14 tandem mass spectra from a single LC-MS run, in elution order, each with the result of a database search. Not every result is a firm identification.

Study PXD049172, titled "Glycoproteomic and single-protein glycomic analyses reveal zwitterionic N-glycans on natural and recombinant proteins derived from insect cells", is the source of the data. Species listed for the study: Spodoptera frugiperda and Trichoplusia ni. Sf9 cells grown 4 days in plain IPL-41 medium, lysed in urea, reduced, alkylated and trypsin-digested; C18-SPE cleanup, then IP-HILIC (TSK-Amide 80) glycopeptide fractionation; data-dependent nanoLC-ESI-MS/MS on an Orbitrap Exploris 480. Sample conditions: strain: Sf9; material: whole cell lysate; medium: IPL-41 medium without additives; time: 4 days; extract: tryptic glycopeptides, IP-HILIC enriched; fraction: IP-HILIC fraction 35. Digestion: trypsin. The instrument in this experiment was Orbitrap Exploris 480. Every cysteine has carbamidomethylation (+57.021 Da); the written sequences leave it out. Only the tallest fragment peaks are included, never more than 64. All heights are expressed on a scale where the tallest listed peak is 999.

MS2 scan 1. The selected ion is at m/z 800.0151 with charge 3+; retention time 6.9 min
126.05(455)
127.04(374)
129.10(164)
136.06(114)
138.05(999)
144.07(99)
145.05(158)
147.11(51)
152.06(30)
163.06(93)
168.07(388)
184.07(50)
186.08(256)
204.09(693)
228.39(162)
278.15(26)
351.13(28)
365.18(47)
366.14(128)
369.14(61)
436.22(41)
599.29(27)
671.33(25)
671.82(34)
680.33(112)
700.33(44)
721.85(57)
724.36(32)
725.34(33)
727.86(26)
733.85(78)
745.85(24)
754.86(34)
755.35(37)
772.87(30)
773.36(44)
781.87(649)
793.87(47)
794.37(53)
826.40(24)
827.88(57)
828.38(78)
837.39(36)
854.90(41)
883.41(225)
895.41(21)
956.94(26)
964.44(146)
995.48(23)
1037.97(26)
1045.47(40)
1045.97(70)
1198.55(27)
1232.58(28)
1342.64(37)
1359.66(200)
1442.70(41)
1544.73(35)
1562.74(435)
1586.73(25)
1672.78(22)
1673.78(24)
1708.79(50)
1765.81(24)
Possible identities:
1. DSKSN[Glycan:HexNAc2Hex3Fuc1]KTYASMK (good)
Formula: C96H160N18O50S; Calculated mass: 2397.0251 Da; Cleavages seen: 6 of 11; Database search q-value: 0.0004; Measured neutral mass: 2397.023 Da
Fragment ions: 129.10 [y_1-18], 138.05 [ox HexNAc fragment], 144.07 [ox HexNAc fragment], 147.11 [y_1], 168.07 [ox HexNAc-2H2O], 186.08 [ox HexNAc-H2O], 204.09 [ox HexNAc], 278.15 [y_2], 365.18 [y_3], 366.14 [ox HexHexNAc], 436.22 [y_4], 599.29 [y_5], 680.33 [Y0(2+)], 700.33 [y_6], 781.87 [Y1(2+)], 854.90 [Y1+Fuc(2+)], 883.41 [Y2(2+)], 964.44 [Y3(2+)], 995.48 [b_9], 1045.47 [Y4(2+)], 1045.97 [Y4(2+) iso1], 1359.66 [Y0], 1562.74 [Y1], 1708.79 [Y1+Fuc], 1765.81 [Y2]

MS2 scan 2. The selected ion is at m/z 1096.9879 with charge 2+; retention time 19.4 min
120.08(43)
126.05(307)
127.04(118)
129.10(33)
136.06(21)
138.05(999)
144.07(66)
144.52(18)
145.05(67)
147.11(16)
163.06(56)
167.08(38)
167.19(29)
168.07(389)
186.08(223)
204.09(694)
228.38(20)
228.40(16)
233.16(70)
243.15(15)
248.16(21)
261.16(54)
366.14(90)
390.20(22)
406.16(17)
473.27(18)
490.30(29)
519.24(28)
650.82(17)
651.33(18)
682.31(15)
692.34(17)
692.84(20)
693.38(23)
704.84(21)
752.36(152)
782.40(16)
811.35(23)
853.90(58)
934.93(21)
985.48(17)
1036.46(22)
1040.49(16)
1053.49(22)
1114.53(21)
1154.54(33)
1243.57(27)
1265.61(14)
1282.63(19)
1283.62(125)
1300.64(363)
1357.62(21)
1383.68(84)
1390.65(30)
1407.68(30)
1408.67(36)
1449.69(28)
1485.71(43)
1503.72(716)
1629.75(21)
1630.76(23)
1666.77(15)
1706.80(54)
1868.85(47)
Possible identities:
1. LFEEYEN[Glycan:HexNAc2Hex3]KTK (good)
Formula: C93H145N15O45; Calculated mass: 2191.9519 Da; Cleavages seen: 7 of 9; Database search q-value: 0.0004; Measured neutral mass: 2191.961 Da
Fragment ions: 120.08 [Imm-F], 129.10 [y_1-18], 138.05 [ox HexNAc fragment], 144.07 [ox HexNAc fragment], 147.11 [y_1], 168.07 [ox HexNAc-2H2O], 186.08 [ox HexNAc-H2O], 204.09 [ox HexNAc], 233.16 [a_2], 243.15 [int NK], 248.16 [y_2], 261.16 [b_2], 366.14 [ox HexHexNAc], 390.20 [b_3], 406.16 [int FEE], 473.27 [y_4-17], 490.30 [y_4], 519.24 [b_4], 650.82 [Y0(2+)], 651.33 [Y0(2+) iso1], 682.31 [b_5], 752.36 [Y1(2+)], 782.40 [y_6], 811.35 [b_6], 853.90 [Y2(2+)], 934.93 [Y3(2+)], 1036.46 [b_8-17], 1040.49 [y_8], 1053.49 [b_8], 1154.54 [b_9], 1300.64 [Y0], 1503.72 [Y1], 1706.80 [Y2], 1868.85 [Y3]

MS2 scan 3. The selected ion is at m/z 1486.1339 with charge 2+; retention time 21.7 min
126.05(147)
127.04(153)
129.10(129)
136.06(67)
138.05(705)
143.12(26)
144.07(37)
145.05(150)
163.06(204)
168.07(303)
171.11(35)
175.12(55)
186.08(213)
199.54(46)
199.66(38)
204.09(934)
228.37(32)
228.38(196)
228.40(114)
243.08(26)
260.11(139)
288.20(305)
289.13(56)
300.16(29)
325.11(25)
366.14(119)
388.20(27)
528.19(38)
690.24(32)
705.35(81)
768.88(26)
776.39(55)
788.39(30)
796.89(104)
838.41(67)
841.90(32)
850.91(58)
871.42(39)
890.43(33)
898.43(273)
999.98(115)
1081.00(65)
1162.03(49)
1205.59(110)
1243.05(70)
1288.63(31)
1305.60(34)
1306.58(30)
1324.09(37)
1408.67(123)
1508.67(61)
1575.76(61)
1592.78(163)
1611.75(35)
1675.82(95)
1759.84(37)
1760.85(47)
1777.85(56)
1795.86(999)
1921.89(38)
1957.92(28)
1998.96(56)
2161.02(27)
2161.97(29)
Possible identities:
1. VCKPFAN[Glycan:HexNAc2Hex6]ASTNDIR (good)
Formula: C119H195N23O62S; Calculated mass: 2970.2534 Da; Cleavages seen: 7 of 13; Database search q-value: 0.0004; Measured neutral mass: 2970.253 Da
Fragment ions: 138.05 [ox HexNAc fragment], 144.07 [ox HexNAc fragment], 168.07 [ox HexNAc-2H2O], 175.12 [y_1], 186.08 [ox HexNAc-H2O], 204.09 [ox HexNAc], 260.11 [b_2], 288.20 [y_2], 289.13 [int CK], 366.14 [ox HexHexNAc], 388.20 [b_3], 528.19 [ox Hex2HexNAc], 705.35 [y_6], 776.39 [y_7], 796.89 [Y0(2+)], 871.42 [b_8-17], 890.43 [y_8], 898.43 [Y1(2+)], 999.98 [Y2(2+)], 1081.00 [Y3(2+)], 1162.03 [Y4(2+)], 1205.59 [y_11], 1243.05 [Y5(2+)], 1305.60 [b_12], 1592.78 [Y0], 1795.86 [Y1]

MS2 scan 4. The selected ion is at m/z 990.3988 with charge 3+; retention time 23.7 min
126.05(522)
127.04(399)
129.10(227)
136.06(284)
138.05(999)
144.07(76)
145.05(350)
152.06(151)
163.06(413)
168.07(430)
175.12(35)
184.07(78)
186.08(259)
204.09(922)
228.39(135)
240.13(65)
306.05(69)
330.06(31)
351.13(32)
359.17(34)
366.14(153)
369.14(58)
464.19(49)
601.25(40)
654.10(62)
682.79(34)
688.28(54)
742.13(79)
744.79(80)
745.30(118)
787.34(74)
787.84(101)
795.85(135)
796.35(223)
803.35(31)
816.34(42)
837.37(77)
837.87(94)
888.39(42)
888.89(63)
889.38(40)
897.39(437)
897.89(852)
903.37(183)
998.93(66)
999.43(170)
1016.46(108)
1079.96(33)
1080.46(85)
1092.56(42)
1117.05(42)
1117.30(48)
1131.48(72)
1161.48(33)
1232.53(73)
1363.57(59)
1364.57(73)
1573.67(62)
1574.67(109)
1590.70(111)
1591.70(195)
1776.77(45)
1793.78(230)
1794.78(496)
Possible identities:
1. LN[Glycan:HexNAc2Hex6]MTDISQSHCER (good)
Formula: C114H189N23O64S2; Calculated mass: 2968.1683 Da; Cleavages seen: 10 of 12; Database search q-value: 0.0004; Measured neutral mass: 2968.175 Da
Fragment ions: 138.05 [ox HexNAc fragment], 144.07 [ox HexNAc fragment], 168.07 [ox HexNAc-2H2O], 175.12 [y_1], 186.08 [ox HexNAc-H2O], 204.09 [ox HexNAc], 359.17 [b_3], 366.14 [ox HexHexNAc], 464.19 [y_3], 601.25 [y_4], 688.28 [y_5], 795.85 [Y0(2+)], 796.35 [Y0(2+) iso1], 816.34 [y_6], 897.39 [Y1(2+)], 897.89 [Y1(2+) iso1], 903.37 [y_7], 998.93 [Y2(2+)], 999.43 [y_8-17], 1016.46 [y_8], 1079.96 [Y3(2+)], 1131.48 [y_9], 1232.53 [y_10], 1363.57 [y_11], 1364.57 [y_11 iso1], 1590.70 [Y0], 1591.70 [Y0 iso1], 1793.78 [Y1]

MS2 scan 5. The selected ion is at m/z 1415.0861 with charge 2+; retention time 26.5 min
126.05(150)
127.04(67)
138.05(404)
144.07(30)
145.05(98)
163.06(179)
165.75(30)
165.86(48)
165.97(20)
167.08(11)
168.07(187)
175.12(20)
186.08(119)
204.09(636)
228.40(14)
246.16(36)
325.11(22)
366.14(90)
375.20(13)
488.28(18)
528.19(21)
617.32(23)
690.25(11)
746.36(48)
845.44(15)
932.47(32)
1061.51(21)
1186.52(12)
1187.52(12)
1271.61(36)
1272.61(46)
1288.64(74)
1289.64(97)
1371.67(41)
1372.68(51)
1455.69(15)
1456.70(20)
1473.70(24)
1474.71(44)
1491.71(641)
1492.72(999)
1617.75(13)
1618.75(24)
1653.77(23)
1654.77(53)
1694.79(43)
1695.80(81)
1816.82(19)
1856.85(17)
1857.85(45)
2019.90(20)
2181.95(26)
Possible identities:
1. IN[Glycan:HexNAc2Hex7]ESVEELEAR (good)
Formula: C111H185N17O67; Calculated mass: 2828.1592 Da; Cleavages seen: 9 of 10; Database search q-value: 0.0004; Measured neutral mass: 2828.158 Da
Fragment ions: 138.05 [ox HexNAc fragment], 144.07 [ox HexNAc fragment], 168.07 [ox HexNAc-2H2O], 175.12 [y_1], 186.08 [ox HexNAc-H2O], 204.09 [ox HexNAc], 246.16 [y_2], 366.14 [ox HexHexNAc], 375.20 [y_3], 488.28 [y_4], 528.19 [ox Hex2HexNAc], 617.32 [y_5], 746.36 [y_6], 845.44 [y_7], 932.47 [y_8], 1061.51 [y_9], 1288.64 [Y0], 1289.64 [Y0 iso1], 1491.71 [Y1], 1492.72 [Y1 iso1], 1694.79 [Y2], 1695.80 [Y2 iso1], 1856.85 [Y3]

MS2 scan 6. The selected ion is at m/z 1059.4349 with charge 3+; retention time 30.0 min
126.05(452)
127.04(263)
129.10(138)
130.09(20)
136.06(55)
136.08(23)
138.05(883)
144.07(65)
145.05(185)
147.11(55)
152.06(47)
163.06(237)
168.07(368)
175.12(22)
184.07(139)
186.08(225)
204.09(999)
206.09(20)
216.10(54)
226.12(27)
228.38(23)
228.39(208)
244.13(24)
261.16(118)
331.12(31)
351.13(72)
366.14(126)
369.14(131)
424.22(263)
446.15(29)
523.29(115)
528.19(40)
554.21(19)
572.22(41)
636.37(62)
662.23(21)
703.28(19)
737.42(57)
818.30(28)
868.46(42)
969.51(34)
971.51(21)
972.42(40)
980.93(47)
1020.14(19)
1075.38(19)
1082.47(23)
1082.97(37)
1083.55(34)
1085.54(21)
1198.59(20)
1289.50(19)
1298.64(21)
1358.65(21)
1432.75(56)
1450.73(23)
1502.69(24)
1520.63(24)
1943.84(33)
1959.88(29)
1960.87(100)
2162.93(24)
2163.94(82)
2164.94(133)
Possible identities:
1. TNDDSETN[Glycan:HexNAc2Hex5]NTMTLVYNK (good)
Formula: C125H202N24O69S; Calculated mass: 3175.2756 Da; Cleavages seen: 13 of 16; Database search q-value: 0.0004; Measured neutral mass: 3175.283 Da
Fragment ions: 129.10 [y_1-18], 130.09 [y_1-17], 136.08 [Imm-Y], 138.05 [ox HexNAc fragment], 144.07 [ox HexNAc fragment], 147.11 [y_1], 168.07 [ox HexNAc-2H2O], 186.08 [ox HexNAc-H2O], 204.09 [ox HexNAc], 216.10 [b_2], 244.13 [y_2-17], 261.16 [y_2], 331.12 [b_3], 366.14 [ox HexHexNAc], 424.22 [y_3], 446.15 [b_4], 523.29 [y_4], 528.19 [ox Hex2HexNAc], 636.37 [y_5], 662.23 [b_6], 737.42 [y_6], 868.46 [y_7], 969.51 [y_8], 1075.38 [b_10-17], 1083.55 [y_9], 1298.64 [y_11], 1959.88 [Y0], 2162.93 [Y1]

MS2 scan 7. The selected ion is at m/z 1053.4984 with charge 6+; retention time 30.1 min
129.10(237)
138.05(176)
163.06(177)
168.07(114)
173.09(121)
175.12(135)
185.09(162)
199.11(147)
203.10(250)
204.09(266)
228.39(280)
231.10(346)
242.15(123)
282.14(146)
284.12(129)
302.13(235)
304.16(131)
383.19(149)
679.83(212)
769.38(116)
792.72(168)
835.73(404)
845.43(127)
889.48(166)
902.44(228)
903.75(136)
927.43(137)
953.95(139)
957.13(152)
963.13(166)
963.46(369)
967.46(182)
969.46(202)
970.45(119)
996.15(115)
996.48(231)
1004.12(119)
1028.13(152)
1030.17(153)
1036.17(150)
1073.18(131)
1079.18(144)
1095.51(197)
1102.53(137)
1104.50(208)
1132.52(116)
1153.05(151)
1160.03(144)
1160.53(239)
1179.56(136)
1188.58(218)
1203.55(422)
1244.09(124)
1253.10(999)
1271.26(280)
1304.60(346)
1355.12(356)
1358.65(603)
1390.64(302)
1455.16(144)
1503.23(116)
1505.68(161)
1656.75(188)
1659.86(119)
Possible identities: no peptide assigned
Measured neutral mass: 6314.947 Da

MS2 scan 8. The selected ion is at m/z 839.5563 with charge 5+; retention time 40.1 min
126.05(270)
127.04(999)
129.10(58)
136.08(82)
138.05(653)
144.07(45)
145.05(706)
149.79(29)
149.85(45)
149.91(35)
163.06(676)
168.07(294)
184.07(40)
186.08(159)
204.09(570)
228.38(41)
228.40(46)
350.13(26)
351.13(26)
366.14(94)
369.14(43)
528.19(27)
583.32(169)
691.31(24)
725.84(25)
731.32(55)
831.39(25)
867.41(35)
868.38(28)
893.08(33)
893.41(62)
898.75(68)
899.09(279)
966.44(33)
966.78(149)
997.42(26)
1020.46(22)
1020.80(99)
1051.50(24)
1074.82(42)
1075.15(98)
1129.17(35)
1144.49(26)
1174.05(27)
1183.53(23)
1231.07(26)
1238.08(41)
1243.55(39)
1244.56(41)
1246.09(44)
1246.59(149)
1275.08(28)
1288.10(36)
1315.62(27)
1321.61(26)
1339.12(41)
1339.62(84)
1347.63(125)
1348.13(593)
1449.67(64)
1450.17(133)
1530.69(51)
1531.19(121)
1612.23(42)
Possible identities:
1. YADMLHHEFVHTMNGFN[Glycan:HexNAc2Hex8]KTAK (good)
Formula: C175H269N33O81S2; Calculated mass: 4192.7386 Da; Cleavages seen: 6 of 20; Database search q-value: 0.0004; Measured neutral mass: 4192.745 Da
Fragment ions: 129.10 [y_1-18], 136.08 [Imm-Y], 138.05 [ox HexNAc fragment], 144.07 [ox HexNAc fragment], 168.07 [ox HexNAc-2H2O], 186.08 [ox HexNAc-H2O], 204.09 [ox HexNAc], 350.13 [b_3], 366.14 [ox HexHexNAc], 528.19 [ox Hex2HexNAc], 731.32 [b_6], 868.38 [b_7], 898.75 [Y1(3+)], 966.44 [Y2(3+)], 997.42 [b_8], 1020.46 [Y3(3+)], 1144.49 [b_9], 1243.55 [b_10], 1244.56 [b_10 iso1], 1246.09 [Y0(2+)], 1347.63 [Y1(2+)]

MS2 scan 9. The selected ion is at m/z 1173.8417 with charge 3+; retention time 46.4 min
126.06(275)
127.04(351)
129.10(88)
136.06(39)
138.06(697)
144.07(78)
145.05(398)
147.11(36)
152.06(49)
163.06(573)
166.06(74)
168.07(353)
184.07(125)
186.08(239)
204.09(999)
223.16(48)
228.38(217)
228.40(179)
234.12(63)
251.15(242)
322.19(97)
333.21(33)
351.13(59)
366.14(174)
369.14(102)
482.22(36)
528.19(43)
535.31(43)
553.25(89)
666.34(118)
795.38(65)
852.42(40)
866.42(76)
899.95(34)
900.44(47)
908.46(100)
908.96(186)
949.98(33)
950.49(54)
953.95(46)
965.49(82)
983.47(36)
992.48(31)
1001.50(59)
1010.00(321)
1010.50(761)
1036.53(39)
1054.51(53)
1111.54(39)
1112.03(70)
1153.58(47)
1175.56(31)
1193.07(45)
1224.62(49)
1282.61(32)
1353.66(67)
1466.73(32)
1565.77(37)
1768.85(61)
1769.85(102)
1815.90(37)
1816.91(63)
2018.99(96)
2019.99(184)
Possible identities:
1. IHACAIEAVAN[Glycan:HexNAc2Hex8]MTTSVK isolated at M+1 (good)
Formula: C140H236N24O75S2; Calculated mass: 3517.4832 Da; Cleavages seen: 12 of 16; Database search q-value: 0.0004; Measured neutral mass: 3518.503 Da (M+1 peak)
Fragment ions: 129.10 [y_1-18], 138.06 [ox HexNAc fragment], 144.07 [ox HexNAc fragment], 147.11 [y_1], 168.07 [ox HexNAc-2H2O], 186.08 [ox HexNAc-H2O], 204.09 [ox HexNAc], 223.16 [a_2], 251.15 [b_2], 322.19 [b_3], 333.21 [y_3], 366.14 [ox HexHexNAc], 482.22 [b_4], 528.19 [ox Hex2HexNAc], 535.31 [y_5], 553.25 [b_5], 666.34 [b_6], 795.38 [b_7], 866.42 [b_8], 908.46 [Y0(2+)], 908.96 [Y0(2+) iso1], 965.49 [b_9], 1010.00 [Y1(2+)], 1010.50 [Y1(2+) iso1], 1036.53 [b_10], 1111.54 [Y2(2+)], 1565.77 [y_15], 1815.90 [Y0], 1816.91 [Y0 iso1], 2018.99 [Y1], 2019.99 [Y1 iso1]

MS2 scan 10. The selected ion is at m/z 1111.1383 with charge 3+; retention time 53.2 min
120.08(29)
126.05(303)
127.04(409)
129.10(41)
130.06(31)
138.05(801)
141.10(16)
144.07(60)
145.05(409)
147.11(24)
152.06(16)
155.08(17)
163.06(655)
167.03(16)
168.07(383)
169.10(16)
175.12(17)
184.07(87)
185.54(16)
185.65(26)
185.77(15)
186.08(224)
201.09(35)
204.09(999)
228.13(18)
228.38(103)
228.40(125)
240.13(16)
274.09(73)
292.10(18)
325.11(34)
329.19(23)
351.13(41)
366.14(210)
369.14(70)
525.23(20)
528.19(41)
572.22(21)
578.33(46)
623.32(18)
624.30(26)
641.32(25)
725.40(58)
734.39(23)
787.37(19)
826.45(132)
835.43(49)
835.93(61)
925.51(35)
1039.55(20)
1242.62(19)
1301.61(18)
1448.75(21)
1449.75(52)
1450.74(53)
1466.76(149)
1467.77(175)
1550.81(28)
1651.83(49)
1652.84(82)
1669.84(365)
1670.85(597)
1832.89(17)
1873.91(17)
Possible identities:
1. EAVQNVTFGNFLK plus an N-glycan near 1865 Da; its composition is open (good)
Measured neutral mass: 3330.393 Da
Fragment ions: 120.08 [Imm-F], 129.10 [y_1-18], 138.05 [ox HexNAc fragment], 144.07 [ox HexNAc fragment], 147.11 [y_1], 168.07 [ox HexNAc-2H2O], 186.08 [ox HexNAc-H2O], 201.09 [b_2], 204.09 [ox HexNAc], 228.13 [int VQ], 366.14 [ox HexHexNAc], 525.23 [b_5-17], 528.19 [ox Hex2HexNAc], 578.33 [y_5], 623.32 [b_6-18], 624.30 [b_6-17], 641.32 [b_6], 725.40 [y_6], 826.45 [y_7], 835.43 [Y1(2+)], 835.93 [Y1(2+) iso1], 925.51 [y_8], 1039.55 [y_9], 1466.76 [Y0], 1467.77 [Y0 iso1], 1669.84 [Y1], 1670.85 [Y1 iso1]

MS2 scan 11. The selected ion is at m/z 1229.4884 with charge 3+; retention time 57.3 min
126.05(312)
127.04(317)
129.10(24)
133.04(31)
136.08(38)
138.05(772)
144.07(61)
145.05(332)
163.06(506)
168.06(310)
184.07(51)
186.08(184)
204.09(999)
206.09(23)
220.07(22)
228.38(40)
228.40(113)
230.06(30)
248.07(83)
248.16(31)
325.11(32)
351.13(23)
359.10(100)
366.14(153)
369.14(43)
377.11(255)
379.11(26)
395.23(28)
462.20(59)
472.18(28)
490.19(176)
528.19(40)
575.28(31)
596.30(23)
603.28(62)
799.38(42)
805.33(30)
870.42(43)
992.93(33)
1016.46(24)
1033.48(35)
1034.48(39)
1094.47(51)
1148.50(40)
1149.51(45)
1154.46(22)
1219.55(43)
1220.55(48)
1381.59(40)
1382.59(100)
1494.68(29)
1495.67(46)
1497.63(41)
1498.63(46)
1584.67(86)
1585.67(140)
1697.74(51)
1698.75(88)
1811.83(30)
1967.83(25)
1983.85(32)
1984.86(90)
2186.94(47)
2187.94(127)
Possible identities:
1. CSEILSDYADYASN[Glycan:HexNAc2Hex8]FTK (good)
Formula: C150H232N22O82S; Calculated mass: 3685.4381 Da; Cleavages seen: 10 of 16; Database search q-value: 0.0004; Measured neutral mass: 3685.443 Da
Fragment ions: 129.10 [y_1-18], 133.04 [a_1], 136.08 [Imm-Y], 138.05 [ox HexNAc fragment], 144.07 [ox HexNAc fragment], 168.06 [ox HexNAc-2H2O], 186.08 [ox HexNAc-H2O], 204.09 [ox HexNAc], 220.07 [a_2], 230.06 [b_2-18], 248.07 [b_2], 248.16 [y_2], 359.10 [b_3-18], 366.14 [ox HexHexNAc], 377.11 [b_3], 395.23 [y_3], 462.20 [a_4], 472.18 [b_4-18], 490.19 [b_4], 528.19 [ox Hex2HexNAc], 575.28 [a_5], 596.30 [y_5], 603.28 [b_5], 805.33 [b_7], 1016.46 [y_9], 1154.46 [b_10], 1381.59 [y_12], 1494.68 [y_13], 1495.67 [y_13 iso1], 1983.85 [Y0], 2186.94 [Y1]

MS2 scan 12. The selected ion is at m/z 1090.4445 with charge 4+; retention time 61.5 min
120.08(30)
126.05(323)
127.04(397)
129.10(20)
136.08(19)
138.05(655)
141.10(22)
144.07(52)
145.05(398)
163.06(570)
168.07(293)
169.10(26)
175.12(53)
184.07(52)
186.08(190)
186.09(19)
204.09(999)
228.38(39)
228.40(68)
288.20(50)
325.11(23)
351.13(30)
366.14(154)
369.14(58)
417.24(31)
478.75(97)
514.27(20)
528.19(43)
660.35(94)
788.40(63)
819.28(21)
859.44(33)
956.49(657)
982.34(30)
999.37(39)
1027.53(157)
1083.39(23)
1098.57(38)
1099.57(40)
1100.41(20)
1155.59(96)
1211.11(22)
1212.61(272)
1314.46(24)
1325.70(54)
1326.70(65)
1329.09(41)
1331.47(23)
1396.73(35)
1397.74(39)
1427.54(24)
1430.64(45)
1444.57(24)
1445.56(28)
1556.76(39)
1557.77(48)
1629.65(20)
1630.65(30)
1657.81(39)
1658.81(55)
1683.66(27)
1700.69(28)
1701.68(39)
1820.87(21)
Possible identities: no peptide assigned
Measured neutral mass: 4357.749 Da

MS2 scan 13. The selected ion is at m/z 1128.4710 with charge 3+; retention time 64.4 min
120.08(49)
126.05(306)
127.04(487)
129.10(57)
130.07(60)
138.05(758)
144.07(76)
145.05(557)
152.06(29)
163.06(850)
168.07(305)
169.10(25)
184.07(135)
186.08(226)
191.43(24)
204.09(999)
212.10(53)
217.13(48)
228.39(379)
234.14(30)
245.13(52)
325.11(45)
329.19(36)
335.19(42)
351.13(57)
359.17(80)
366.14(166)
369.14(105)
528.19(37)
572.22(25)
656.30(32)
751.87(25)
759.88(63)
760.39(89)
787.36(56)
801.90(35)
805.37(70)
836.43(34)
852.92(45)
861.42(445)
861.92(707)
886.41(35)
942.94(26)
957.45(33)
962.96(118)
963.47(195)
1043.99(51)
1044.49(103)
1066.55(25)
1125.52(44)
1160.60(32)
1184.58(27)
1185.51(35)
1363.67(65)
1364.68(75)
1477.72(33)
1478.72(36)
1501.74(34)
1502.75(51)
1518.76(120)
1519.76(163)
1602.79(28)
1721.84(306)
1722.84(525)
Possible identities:
1. FPNPAEMVAN[Glycan:HexNAc2Hex9]LTSK (good)
Formula: C137H223N19O76S; Calculated mass: 3382.3890 Da; Cleavages seen: 7 of 13; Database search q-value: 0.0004; Measured neutral mass: 3382.391 Da
Fragment ions: 120.08 [Imm-F], 129.10 [y_1-18], 138.05 [ox HexNAc fragment], 144.07 [ox HexNAc fragment], 168.07 [ox HexNAc-2H2O], 169.10 [int PA], 186.08 [ox HexNAc-H2O], 204.09 [ox HexNAc], 212.10 [int PN], 217.13 [a_2], 234.14 [y_2], 245.13 [b_2], 335.19 [y_3], 359.17 [b_3], 366.14 [ox HexHexNAc], 528.19 [ox Hex2HexNAc], 656.30 [b_6], 759.88 [Y0(2+)], 760.39 [Y0(2+) iso1], 861.42 [Y1(2+)], 861.92 [Y1(2+) iso1], 886.41 [b_8], 957.45 [b_9], 962.96 [Y2(2+)], 963.47 [Y2(2+) iso1], 1043.99 [Y3(2+)], 1044.49 [Y3(2+) iso1], 1160.60 [y_11], 1184.58 [b_11], 1518.76 [Y0], 1519.76 [Y0 iso1], 1721.84 [Y1], 1722.84 [Y1 iso1]

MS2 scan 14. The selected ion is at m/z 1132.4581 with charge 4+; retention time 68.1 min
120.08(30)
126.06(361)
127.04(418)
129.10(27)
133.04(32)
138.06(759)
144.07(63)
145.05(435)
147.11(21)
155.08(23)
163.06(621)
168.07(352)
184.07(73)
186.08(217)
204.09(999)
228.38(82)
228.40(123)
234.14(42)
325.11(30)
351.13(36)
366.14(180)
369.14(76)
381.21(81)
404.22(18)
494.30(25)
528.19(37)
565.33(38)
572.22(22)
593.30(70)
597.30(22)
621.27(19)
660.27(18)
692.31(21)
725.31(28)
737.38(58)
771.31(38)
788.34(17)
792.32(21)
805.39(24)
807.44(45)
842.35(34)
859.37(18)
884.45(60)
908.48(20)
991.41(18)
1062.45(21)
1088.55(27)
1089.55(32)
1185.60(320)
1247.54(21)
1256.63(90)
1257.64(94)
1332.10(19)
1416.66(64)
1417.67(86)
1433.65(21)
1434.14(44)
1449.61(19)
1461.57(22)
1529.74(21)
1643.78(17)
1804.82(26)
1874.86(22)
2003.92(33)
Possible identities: none found
Measured neutral mass: 4525.803 Da